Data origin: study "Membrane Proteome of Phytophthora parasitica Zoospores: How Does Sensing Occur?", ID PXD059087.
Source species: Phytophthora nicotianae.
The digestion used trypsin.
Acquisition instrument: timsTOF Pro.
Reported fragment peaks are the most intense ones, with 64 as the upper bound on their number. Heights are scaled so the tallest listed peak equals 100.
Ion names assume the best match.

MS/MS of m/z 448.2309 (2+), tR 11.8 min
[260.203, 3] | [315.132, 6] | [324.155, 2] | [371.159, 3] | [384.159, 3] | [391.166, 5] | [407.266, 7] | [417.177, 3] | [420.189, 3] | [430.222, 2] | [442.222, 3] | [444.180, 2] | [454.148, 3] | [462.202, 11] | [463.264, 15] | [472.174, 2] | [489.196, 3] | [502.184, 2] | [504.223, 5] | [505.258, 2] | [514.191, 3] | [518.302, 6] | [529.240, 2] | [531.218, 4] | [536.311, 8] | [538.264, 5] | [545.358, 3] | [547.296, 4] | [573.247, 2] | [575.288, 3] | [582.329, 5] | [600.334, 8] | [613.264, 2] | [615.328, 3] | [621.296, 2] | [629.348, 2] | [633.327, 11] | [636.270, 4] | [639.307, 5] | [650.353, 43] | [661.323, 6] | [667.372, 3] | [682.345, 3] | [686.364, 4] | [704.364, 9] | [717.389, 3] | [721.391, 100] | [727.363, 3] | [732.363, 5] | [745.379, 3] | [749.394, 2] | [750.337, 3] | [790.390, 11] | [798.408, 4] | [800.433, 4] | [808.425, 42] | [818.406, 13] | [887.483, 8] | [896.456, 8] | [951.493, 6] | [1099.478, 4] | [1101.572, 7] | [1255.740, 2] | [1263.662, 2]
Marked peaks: y3 +FIK (407.266), y4 +E (536.311), y5 +N (650.353), y6 +A (721.391), y7 +S (808.425), b5 (489.196), b6 +F (636.270), y4-H2O (518.302), y5-NH3 (633.327), y6-NH3 (704.364), b5-NH3 (472.174), int(ANE) (315.132), int(NEF) (391.166), int(ANEF) (462.202)
Top candidate: SSANEFIK [0.99]
Chemical formula: C39H62N10O14 | Calculated monoisotopic mass: 894.4447 Da | Explained intensity: 55% | Cleavages seen: 6 of 7 | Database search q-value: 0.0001 | Precursor neutral mass: 894.447 Da | Order not fixed by the main ion series: I7-K8